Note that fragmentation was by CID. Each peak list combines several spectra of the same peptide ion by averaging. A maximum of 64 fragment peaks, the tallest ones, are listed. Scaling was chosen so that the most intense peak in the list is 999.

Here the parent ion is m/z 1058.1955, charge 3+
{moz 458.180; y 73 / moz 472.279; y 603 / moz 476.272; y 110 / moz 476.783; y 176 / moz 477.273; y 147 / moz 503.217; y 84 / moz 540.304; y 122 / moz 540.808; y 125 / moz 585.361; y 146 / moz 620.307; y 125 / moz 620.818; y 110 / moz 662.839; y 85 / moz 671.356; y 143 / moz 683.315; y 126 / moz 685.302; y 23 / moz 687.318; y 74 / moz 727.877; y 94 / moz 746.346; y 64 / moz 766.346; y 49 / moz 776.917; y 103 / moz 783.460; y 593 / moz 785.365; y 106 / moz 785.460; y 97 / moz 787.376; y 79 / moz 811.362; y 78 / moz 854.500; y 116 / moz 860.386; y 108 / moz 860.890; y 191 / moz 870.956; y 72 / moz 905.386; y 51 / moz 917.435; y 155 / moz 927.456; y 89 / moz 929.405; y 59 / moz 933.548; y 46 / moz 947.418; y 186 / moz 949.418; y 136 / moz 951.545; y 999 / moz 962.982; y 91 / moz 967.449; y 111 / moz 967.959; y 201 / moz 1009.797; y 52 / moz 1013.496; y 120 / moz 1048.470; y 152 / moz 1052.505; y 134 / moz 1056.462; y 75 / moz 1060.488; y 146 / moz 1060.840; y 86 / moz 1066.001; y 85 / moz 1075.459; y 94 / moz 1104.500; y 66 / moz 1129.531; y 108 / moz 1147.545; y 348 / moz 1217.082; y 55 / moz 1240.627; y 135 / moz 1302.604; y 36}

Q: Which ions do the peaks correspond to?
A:
472.279: y4
585.361: y5 +L
783.460: y7 +PT
854.500: y8 +A
951.545: y9 +P
476.272: y9^2
540.304: y10^2 +Q
620.307: y11^2 +C[Carbamidomethyl]
776.917: y14^2 +VLT
927.456: y17^2 +DGE
962.982: y18^2 +A
1013.496: y19^2 +T
683.315: b6
947.418: b8 +TY
1048.470: b9 +T
1147.545: b10 +V
933.548: y9-H2O
766.346: b7-H2O
929.405: b8-H2O
1129.531: b10-H2O
1052.505: precursor-NH3^3
503.217: internal LTC[Carbamidomethyl]Q
540.808: y10^2 13C
620.818: y11^2 13C

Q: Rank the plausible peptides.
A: IEVDPETYTVTADGEVLTC[Carbamidomethyl]QPAPTLPLSR
Reliability: confident

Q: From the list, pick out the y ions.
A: y4, y5, y7, y8, y9, y10, y11, y14, y17, y18 and y19.

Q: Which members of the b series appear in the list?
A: b6, b8, b9 and b10.

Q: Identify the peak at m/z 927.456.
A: For m/z 927.456, the assignment is y17^2: the last 17 residues (DGEVLTCQPAPTLPLSR), charge 2+.

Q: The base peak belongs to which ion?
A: m/z: 951.545 | Ion: y9 | Description: the last 9 residues (PAPTLPLSR), charge 1+